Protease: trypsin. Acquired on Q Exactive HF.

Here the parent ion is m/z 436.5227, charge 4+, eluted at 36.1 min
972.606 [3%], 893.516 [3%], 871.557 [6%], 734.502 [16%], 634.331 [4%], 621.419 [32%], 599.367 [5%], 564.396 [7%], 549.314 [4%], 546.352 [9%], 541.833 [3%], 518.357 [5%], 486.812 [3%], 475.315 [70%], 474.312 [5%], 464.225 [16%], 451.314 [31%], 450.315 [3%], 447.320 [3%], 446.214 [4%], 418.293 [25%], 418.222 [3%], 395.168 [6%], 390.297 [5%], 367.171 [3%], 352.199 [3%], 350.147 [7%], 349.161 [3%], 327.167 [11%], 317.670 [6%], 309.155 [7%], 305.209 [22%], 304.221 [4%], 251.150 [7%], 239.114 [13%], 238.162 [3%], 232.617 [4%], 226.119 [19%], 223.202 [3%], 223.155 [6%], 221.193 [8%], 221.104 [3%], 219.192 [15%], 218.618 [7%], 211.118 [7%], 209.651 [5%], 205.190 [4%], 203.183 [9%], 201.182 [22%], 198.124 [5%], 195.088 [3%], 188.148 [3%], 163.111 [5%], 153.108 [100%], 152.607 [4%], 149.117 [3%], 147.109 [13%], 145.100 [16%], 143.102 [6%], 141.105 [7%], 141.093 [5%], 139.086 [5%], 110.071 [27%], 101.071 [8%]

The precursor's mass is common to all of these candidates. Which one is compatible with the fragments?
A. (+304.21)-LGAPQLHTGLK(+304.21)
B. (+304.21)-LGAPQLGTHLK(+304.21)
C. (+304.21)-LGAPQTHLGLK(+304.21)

Answer: C
Matched b and y ions stand at 9 for A, 8 for B and 11 for C.

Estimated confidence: firm, 99%
Peaks accounted for: b2 (475.315) | y3 (621.419) | y1 (451.314) | imm H (110.071) | b1 (418.293) | intact tag (305.209) | GAP internal (226.119) | y4 (734.502) | PQTH internal (464.225) | b3 (546.352) | imm Q (101.071) | y2 (564.396) | y5 (871.557) | a3 (518.357) | y8^2 (599.367) | a1 (390.297) | y7-H2O^2 (541.833) | QTH internal (367.171) | a2 (447.320) | y6^2 (486.812) | y6 (972.606) | QTH-H2O internal (349.161)